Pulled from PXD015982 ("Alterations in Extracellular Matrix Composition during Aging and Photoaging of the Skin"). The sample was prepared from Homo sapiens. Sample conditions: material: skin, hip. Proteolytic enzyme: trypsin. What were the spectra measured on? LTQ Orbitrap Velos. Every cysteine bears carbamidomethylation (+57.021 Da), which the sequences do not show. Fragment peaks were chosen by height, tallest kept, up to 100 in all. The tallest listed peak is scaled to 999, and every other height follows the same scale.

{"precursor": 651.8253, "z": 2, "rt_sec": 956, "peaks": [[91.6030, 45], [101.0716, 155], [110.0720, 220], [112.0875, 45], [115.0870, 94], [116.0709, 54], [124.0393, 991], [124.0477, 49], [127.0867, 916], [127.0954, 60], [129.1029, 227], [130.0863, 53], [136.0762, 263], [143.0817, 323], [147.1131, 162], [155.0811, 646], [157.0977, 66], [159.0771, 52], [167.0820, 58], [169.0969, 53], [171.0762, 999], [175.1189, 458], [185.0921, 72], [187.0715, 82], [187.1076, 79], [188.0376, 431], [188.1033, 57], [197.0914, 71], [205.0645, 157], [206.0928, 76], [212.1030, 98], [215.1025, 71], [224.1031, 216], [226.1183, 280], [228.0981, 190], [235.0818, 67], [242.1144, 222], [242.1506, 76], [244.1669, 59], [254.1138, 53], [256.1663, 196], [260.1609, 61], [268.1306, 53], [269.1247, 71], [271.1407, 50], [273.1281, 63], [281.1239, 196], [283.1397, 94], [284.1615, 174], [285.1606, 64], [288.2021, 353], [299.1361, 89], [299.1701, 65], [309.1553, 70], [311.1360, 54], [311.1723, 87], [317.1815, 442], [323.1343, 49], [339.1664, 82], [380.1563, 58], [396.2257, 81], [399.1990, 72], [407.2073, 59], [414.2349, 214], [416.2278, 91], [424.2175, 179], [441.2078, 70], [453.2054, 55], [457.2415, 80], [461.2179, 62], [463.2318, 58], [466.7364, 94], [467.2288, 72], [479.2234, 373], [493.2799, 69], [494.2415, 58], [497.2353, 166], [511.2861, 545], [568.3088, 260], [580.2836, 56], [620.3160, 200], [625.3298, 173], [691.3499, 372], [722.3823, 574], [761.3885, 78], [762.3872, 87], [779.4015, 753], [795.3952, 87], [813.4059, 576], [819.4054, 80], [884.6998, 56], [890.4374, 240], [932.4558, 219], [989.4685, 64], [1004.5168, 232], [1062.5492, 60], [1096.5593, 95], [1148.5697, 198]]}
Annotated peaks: 101.0716 = immonium Q, 127.0867 = a2+, 129.1029 = y1-H2O+, 130.0863 = y1-NH3+, 147.1131 = y1+, 155.0811 = b2+, 212.1030 = int(GPG), 224.1031 = b3-H2O+, 242.1144 = b3+, 242.1506 = y2-H2O+, 260.1609 = y2+, 268.1306 = int(PGP[Oxidation]), 269.1247 = int(GPGG), 271.1407 = a4+, 281.1239 = b4-H2O+, 283.1397 = int(GPQ), 299.1361 = b4+, 299.1701 = y3-H2O+, 309.1553 = int(PGGP), 317.1815 = y3+, 339.1664 = int(PSGP), 396.2257 = y4-H2O+, 414.2349 = y4+, 463.2318 = int(PGGPPG), 511.2861 = y5+, 568.3088 = y6+, 625.3298 = y7+, 722.3823 = y8+, 779.4015 = y9+, 890.4374 = y10-NH3+, 1004.5168 = y11+, 1148.5697 = y13+
Likeliest peptide: GPSGPQGPGGPPGP[Oxidation]K [toss-up] or GPSGPQGPGGPP[Oxidation]GPK [long shot]
Localization is not certain.
Observed mass: 1301.636 Da